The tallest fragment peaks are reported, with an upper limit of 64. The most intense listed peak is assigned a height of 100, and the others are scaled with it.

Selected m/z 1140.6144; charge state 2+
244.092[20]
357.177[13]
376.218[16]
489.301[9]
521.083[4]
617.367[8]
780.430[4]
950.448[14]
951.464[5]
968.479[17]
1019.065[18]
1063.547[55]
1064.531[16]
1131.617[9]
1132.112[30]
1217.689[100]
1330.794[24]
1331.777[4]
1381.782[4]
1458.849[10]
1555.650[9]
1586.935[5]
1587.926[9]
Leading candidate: NELSSYKQLPLNLYQIQTK
Confidence: 0.50
Alternative assignments: NELSSYKQLPINLYQIQTK [0.50]
The sequence fits with Ile and with Leu.
What each peak is, assuming the first: y3 (376.218); y4 (489.301); y5 (617.367); y6 (780.430); y10 (1217.689); y11 (1330.794); y12 (1458.849); y13 (1586.935); y17++ (1019.065); b2 (244.092); b3 (357.177); b8 (950.448); b9 (1063.547); precursor-H2O++ (1131.617); precursor-NH3++ (1132.112)

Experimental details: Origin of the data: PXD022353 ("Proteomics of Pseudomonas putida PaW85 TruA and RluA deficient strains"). organism=Pseudomonas putida KT2440. The sample: strain: PaW85 (KT2440 isogenic); material: whole cells; genotype: wild type; medium: M9 glucose + casamino acids; time: mid-log phase. Digestion enzyme: trypsin. Mass spectrometer: LTQ Orbitrap XL.